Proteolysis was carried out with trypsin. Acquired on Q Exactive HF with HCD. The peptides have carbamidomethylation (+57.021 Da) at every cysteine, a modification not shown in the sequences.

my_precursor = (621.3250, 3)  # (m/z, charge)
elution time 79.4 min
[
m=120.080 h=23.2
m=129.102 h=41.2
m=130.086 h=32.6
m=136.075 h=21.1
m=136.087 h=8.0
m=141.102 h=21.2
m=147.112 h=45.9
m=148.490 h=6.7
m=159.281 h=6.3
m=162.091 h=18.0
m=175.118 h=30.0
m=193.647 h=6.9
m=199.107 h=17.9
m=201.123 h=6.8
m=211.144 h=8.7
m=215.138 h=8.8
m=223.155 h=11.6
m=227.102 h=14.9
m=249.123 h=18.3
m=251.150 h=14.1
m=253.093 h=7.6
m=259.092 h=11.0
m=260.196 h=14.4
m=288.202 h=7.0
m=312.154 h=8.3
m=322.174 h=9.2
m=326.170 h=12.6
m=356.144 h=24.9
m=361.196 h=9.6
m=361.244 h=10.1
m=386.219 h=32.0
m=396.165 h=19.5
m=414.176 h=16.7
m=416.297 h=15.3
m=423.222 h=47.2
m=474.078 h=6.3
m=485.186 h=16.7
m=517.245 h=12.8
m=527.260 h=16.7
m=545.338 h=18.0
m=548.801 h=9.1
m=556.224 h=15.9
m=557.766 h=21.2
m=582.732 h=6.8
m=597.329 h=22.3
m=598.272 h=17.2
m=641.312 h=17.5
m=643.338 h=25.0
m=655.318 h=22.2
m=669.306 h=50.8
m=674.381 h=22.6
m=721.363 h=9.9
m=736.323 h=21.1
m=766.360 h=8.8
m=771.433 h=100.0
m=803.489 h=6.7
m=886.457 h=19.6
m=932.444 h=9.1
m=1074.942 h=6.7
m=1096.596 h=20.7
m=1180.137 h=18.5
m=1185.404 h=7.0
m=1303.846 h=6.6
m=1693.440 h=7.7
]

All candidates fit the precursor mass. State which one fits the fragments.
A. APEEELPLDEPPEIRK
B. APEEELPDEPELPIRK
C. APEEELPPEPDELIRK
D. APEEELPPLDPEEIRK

Candidate D.

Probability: 0.99
Annotated peaks: y6 771.433; b6 669.306; int PPLD 423.222; y1 147.112; y1-H2O 129.102; y1-NH3 130.086; y6^2 386.219; int PEE 356.144; y5 674.381; y10^2 597.329; a2 141.102; y9 1096.596; y7 886.457; y4 545.338; a6 641.312; int PEEEL 598.272; int PEEE 485.186; b5 556.224; y3 416.297; int PLD 326.170; y9^2 548.801; b7 766.360